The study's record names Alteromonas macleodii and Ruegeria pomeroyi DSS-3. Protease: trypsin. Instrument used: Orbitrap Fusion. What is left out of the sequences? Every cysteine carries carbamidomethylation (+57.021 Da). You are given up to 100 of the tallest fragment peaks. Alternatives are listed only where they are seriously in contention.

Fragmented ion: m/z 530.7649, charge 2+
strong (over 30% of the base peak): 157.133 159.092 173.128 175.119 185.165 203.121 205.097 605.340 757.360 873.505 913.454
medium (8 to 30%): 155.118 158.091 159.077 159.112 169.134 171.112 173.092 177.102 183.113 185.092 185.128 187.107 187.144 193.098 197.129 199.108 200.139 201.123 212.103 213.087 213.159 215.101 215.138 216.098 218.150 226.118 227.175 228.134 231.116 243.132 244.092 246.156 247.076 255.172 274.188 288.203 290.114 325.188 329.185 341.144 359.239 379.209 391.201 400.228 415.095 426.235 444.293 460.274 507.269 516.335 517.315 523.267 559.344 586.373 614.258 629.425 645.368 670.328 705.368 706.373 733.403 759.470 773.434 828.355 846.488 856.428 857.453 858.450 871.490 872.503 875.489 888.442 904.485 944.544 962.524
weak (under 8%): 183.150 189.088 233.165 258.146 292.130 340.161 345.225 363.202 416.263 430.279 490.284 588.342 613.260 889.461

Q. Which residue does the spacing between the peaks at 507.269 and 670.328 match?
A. The separation is 163.059, consistent with tyrosine (Y) at residue mass 163.063.

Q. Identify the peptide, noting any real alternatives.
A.
  FGVSYQGFR (0.99)

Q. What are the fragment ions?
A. 175.12: y1; 757.36: y6; 205.10: b2; 913.45: y8; 670.33: y5; 158.09: y1-NH3; 856.43: y7; 177.10: a2; 507.27: y4; 379.21: y3; 391.20: b4; 363.20: a4

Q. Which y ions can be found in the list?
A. y1, y3, y4, y5, y6, y7 and y8.

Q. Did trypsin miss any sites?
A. There are none.

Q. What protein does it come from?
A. Outer membrane porin (SPO3430, Q5LMY2, Ruegeria pomeroyi), residues 102 to 110.